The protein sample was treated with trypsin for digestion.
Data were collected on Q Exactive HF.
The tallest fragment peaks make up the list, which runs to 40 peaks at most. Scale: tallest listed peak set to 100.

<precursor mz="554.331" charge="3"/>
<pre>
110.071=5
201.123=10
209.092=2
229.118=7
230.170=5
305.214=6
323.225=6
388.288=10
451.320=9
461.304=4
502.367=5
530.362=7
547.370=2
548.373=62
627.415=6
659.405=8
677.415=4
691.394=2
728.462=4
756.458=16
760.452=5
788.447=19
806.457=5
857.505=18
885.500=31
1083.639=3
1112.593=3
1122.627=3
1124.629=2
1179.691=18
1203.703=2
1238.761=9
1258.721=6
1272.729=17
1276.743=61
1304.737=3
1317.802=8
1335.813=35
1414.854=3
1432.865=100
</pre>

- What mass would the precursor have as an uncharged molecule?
  Take the m/z, subtract 1.00728, multiply what remains by 3, and you get 1659.971 Da.

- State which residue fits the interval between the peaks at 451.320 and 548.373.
  Observed 97.053, residue mass 97.053, matched to proline (P).

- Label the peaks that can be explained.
  y7 1432.865, y2 548.373, y6 1335.813, internal PPK(+304.21)EE 885.500, y4-18 788.447, internal EPPK(+304.21) 756.458, a2 201.123, y1 451.320, y5 1238.761, y3-18 659.405, y6-18 1317.802, b2 229.118, y2-18 530.362, intact tag 305.214, internal PPK(+304.21) 627.415, y4 806.457, y3 677.415, y7-18 1414.854, internal K(+304.21)EE 691.394

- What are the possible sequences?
  VEPPK(+304.21)EEPK(+304.21)
Confidence: 99%

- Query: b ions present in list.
  b2.

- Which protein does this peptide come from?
  Heat shock 70 kDa protein 4 (Hspa4, O88600), residues 790 to 798.